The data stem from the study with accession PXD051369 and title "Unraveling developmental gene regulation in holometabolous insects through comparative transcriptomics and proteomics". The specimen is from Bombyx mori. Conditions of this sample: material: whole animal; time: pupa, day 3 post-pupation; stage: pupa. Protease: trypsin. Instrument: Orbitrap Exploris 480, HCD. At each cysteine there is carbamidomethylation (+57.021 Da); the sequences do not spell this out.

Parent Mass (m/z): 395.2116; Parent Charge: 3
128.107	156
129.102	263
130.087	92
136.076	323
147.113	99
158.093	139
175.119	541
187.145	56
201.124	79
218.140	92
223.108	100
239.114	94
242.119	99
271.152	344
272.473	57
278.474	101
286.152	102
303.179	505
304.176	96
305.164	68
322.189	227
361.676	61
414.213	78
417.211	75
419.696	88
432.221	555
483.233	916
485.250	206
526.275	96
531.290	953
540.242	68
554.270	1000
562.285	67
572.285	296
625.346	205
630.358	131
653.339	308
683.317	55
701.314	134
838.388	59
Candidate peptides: {"RNPDAVVEQR": "99%"}
PTMs: none
Theoretical neutral mass: 1182.6105 Da
Bond coverage: 7 of 9
Protein's organism: Bombyx mori
Fragment assignments:
y1-NH3 158.093
y1 175.119
b4^2 242.119
b2 271.152
y2-NH3 286.152
y2 303.179
y8^3 305.164
y3-H2O 414.213
y3 432.221
b4 483.233
a5 526.275
y4 531.290
b5 554.270
a6 625.346
y5 630.358
b6 653.339